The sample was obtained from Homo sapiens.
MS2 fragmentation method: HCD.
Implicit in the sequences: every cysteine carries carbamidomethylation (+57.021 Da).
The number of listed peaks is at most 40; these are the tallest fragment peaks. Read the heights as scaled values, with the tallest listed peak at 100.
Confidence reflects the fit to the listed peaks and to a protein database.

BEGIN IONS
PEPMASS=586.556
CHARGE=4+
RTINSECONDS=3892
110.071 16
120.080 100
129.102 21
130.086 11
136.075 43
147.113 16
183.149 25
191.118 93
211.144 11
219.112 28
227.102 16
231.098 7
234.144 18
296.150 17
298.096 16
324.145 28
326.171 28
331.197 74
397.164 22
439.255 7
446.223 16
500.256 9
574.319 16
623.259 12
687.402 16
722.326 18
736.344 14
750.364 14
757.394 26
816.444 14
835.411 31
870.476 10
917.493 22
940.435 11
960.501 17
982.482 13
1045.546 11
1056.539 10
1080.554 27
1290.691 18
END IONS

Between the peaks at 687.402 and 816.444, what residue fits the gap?
The difference is 129.042, which corresponds to glutamate (E), residue mass 129.043.

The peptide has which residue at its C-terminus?
Lysine [K].

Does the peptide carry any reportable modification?
Modifications to report: none.

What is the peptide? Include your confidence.
AFVCHPEVLPIYTELKDPSK
Confidence: 0.99
Alternative assignments: -

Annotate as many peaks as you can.
120.08: imm(F); 191.12: a2; 331.20: y3; 136.08: imm(Y); 326.17: internal-PEV; 219.11: b2; 1080.55: y9; 183.15: internal-LP-28; 397.16: internal-VCH; 917.49: y8; 129.10: y1-18; 1290.69: y11; 234.14: y2; 574.32: y5; 110.07: imm(H); 298.10: internal-CH; 446.22: y4; 687.40: y6; 227.10: internal-PE; 147.11: y1; 816.44: y7; 130.09: y1-17; 211.14: internal-LP; 940.44: b8; 231.10: internal-TE; 439.26: internal-PEVL

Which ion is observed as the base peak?
At m/z 120.080 the ion is imm(F), which denotes the immonium ion of phenylalanine.

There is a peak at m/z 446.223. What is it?
m/z 446.223 is y4: the last 4 residues (DPSK), charge 1+.

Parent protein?
Sodium-coupled neutral amino acid transporter 3 (SLC38A3, Q99624), residues 296 to 315.

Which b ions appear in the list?
b2 and b8.